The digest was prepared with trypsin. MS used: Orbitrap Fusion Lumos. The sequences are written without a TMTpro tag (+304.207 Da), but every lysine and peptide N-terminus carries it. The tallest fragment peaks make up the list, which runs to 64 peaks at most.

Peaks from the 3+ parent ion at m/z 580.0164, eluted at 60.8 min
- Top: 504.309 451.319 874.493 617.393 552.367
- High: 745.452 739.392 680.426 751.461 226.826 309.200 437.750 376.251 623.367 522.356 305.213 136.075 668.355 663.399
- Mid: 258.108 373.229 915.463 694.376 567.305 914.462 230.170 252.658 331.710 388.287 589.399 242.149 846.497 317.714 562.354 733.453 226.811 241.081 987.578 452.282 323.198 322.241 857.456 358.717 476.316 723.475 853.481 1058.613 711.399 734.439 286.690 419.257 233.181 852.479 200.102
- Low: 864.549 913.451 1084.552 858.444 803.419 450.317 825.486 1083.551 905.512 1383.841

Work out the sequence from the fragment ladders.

Since the precursor at m/z 580.0164 has charge 3+, its neutral mass is 1737.027 Da.

From the C-terminus, the y series, with water plus one proton (19.018) as its origin:
y1 451.319: +432.301 = K(+304.21)
y2 552.367: +101.048 = T
y3 680.426: +128.059 = Q
y4 751.461: +71.035 = A
y5 864.549: +113.088 = L/I
Step from the last y ion to MH+: 873.49 = a gap, not read here

Here is the b series, read from the N-terminus and starting from a proton (1.007):
b1 376.251: +375.244 = A with the terminal +304.21
b2 504.309: +128.058 = Q
b3 617.393: +113.084 = L/I
b4 745.452: +128.059 = Q
b5 874.493: +129.041 = E
b6 987.578: +113.085 = L/I
b7 1058.613: +71.035 = A
Last b ion to MH+ minus water: 661.41 = a gap, not read here

The peptide in the match is AQLQEIAQTK, at 1737.028 Da by calculation. These steps cannot tell L from I.

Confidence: 99%
Interpreted peaks:
451.319 y1+
552.367 y2+
680.426 y3+
751.461 y4+
864.549 y5+
376.251 b1+
504.309 b2+
617.393 b3+
745.452 b4+
874.493 b5+
987.578 b6+
1058.613 b7+
663.399 y3-NH3+
331.710 y3-H2O++
733.453 y4-H2O+
734.439 y4-NH3+
476.316 a2+
589.399 a3+
846.497 a5+
200.102 int. AQ
242.149 int. QL
258.108 int. QE
305.213 tag ion